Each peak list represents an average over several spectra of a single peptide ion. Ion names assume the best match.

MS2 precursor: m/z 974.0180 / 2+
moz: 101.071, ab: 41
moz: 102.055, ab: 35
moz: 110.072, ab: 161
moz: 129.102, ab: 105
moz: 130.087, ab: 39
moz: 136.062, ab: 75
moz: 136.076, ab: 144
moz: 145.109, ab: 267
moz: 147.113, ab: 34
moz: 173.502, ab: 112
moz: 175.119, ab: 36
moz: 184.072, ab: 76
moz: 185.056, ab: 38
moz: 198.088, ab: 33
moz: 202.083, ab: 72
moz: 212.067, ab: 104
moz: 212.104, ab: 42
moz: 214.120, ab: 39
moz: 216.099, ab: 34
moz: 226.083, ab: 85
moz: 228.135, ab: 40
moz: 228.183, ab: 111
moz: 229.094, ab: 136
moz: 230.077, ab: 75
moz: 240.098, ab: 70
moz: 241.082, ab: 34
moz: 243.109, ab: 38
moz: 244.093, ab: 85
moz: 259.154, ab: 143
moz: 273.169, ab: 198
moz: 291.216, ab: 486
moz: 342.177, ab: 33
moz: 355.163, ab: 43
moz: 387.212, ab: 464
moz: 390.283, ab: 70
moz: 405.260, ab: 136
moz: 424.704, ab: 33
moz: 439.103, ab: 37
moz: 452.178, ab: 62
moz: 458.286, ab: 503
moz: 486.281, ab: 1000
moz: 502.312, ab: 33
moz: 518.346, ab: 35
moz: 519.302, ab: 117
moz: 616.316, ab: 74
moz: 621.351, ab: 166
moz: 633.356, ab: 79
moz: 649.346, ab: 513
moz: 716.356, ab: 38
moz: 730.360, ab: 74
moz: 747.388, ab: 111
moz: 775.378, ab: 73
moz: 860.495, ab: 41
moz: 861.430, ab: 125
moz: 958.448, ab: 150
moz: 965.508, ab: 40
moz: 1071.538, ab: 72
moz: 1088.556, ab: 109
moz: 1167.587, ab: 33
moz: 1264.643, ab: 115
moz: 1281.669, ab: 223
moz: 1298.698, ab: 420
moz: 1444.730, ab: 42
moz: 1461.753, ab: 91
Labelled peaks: {"291.216": "y1", "405.260": "y2", "519.302": "y3", "747.388": "y5", "861.430": "y6", "1088.556": "y8", "1298.698": "y10", "1461.753": "y11", "273.169": "b1", "387.212": "b2", "486.281": "b3", "649.346": "b4", "616.316": "y4-NH3", "730.360": "y5-NH3", "958.448": "y7-NH3", "1071.538": "y8-NH3", "1281.669": "y10-NH3", "1444.730": "y11-NH3", "458.286": "a3", "621.351": "a4", "965.508": "parent-NH3²⁺", "214.120": "internal-NV", "228.135": "internal-LN", "229.094": "internal-NN", "342.177": "internal-LNN", "101.071": "Q immonium", "136.076": "Y immonium", "145.109": "tag ion"}
Best match: [iTRAQ4plex]-QNVYPLLNNNNNNK[iTRAQ4plex]
Match probability: 99%
Mods: an iTRAQ 4-plex tag on the N-terminus and an iTRAQ 4-plex tag on K14
Intensity explained: 71%
Bonds covered: 10 of 13
Order not shown by the fragments: P5-L6, L7-N8

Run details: Organism: Plasmodium falciparum. The spectra were recorded with HCD fragmentation.